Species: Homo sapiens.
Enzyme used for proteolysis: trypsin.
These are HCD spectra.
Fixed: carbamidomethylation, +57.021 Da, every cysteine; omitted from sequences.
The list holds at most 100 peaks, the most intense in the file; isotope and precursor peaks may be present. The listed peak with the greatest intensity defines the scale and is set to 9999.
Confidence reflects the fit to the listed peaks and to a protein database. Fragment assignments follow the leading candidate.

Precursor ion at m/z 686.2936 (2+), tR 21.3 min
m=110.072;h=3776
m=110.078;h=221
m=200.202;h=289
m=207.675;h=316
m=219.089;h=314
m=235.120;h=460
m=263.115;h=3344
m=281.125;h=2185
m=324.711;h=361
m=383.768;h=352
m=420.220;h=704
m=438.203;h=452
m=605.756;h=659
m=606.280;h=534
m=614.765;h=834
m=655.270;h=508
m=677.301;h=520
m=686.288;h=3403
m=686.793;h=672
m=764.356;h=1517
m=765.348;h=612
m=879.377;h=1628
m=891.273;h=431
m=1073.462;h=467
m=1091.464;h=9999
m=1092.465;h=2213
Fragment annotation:
m/z 110.072: Imm-H
m/z 235.120: int. HP
m/z 263.115: b2-18
m/z 281.125: b2
m/z 420.220: y4
m/z 605.756: y12-18^2
m/z 606.280: y6
m/z 614.765: y12^2
m/z 764.356: y8
m/z 879.377: y9
m/z 1073.462: y11-18
m/z 1091.464: y11
m/z 1092.465: y11 M+1
Top candidate: (ac)-THPDDSAGEASSR [high]
Modified residues: acetylation on the N-terminus; Molecular formula: C53H82N18O25; Precursor error: +2.0 ppm; Matched intensity: 77%; Bond coverage: 6 of 12; Source protein: Fc receptor-like protein 3 (FCRL3, Q96P31); Residues: 698-710; Organism: Homo sapiens; Precursor neutral mass: 1370.573 Da; Residues the ladder does not order: P3-D4, S6-A7, G8-E9, A10-R13